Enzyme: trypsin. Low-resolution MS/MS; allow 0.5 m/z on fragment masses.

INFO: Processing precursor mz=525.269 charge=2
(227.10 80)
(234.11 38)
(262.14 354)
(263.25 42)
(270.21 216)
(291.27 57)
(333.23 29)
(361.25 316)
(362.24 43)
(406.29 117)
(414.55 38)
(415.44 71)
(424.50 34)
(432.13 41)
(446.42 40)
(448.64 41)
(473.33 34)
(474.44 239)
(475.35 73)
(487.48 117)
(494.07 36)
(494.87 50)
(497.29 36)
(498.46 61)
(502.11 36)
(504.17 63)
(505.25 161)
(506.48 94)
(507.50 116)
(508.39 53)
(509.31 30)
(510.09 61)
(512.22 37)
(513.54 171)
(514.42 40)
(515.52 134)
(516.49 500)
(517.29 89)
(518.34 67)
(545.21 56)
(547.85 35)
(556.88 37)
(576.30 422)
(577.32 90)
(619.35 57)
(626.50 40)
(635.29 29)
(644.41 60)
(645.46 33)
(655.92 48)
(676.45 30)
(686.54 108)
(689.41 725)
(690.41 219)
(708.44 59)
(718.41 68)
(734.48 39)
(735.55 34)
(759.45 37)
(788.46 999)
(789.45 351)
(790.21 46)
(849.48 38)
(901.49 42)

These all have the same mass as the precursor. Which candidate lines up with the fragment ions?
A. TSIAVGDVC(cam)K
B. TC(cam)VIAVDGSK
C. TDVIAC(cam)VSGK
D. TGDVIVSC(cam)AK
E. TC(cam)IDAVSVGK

(B)

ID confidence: 99%
Interpreted peaks: y(8)+ at 788.46 | y(7)+ at 689.41 | precursor-H2O++ at 516.49 | y(6)+ at 576.30 | b(2)+ at 262.14 | y(8)+ M+1 at 789.45 | b(3)+ at 361.25 | y(7)+ M+1 at 690.41 | y(5)+ at 505.25 | y(4)+ at 406.29 | y(6)+ M+1 at 577.32 | b(6)+ at 644.41 | y(3)+ at 291.27 | b(3)+ M+1 at 362.24 | b(7)+ at 759.45 | b(6)+ M+1 at 645.46 | a(3)+ at 333.23